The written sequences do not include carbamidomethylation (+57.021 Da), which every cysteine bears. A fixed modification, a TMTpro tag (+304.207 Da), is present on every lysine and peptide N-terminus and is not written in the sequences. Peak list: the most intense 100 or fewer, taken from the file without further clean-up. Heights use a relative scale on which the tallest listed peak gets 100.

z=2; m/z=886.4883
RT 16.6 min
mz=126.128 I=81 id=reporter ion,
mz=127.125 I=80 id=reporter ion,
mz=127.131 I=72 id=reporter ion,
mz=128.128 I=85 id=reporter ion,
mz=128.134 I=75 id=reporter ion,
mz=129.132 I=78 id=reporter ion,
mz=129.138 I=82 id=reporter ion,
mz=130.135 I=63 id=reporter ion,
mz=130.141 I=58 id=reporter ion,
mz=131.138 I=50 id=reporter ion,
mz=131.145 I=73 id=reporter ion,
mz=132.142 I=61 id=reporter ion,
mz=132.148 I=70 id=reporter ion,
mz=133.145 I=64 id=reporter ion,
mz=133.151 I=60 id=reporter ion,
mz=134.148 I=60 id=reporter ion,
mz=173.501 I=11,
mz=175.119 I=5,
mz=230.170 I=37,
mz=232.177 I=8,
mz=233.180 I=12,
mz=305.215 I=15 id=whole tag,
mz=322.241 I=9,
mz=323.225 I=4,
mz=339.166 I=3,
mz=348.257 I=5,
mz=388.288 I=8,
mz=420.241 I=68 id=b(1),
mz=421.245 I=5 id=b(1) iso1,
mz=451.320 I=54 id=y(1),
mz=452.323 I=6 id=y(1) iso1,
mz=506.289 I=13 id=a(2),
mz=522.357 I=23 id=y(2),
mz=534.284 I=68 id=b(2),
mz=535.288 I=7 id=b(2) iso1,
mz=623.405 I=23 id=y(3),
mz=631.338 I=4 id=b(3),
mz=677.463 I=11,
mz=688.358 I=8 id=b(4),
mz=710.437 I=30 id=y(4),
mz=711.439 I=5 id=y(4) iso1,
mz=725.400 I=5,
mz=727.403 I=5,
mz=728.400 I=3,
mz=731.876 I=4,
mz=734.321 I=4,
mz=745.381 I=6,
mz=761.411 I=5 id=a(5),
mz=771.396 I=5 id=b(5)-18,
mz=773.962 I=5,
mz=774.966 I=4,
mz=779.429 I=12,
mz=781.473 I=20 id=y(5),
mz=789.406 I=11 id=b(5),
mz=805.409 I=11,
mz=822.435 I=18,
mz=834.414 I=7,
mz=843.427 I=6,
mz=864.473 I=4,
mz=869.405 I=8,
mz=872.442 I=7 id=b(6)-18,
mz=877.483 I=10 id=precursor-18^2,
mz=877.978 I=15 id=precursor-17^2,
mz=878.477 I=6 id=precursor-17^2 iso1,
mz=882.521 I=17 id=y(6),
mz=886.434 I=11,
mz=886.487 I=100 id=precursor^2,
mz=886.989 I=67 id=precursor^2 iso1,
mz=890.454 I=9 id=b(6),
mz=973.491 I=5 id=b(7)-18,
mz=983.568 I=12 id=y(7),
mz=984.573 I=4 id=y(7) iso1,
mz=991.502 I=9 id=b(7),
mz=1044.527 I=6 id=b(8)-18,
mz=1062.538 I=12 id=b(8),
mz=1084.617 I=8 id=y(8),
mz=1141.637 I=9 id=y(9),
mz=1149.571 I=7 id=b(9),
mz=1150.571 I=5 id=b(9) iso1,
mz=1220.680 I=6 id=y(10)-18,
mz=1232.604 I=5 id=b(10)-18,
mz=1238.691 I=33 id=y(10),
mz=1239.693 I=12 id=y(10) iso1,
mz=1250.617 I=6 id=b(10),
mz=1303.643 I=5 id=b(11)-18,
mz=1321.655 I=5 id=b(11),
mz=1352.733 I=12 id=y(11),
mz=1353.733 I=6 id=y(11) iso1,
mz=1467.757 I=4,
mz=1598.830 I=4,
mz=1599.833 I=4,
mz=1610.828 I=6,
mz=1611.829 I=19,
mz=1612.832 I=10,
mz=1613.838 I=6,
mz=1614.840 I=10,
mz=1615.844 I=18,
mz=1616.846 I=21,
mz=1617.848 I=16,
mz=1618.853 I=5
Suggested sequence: DNPGTTTASTAK, near certain
Mods: only the fixed ones | Formula: C62[13C]14H128N16[15N]4O27 | Theoretical neutral mass: 1770.9609 Da | Precursor mass error: +0.7 ppm | Intensity explained: 84% | Bonds covered: 11 of 11 | Source protein: Four and a half LIM domains protein 1 (Fhl1, A0A0G2K338) | Order not shown by the fragments: none

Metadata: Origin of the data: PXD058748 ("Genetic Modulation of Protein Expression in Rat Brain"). The sample analysed here came from Rattus norvegicus. The digest was prepared with trypsin. Instrument and fragmentation method: Orbitrap Fusion, HCD.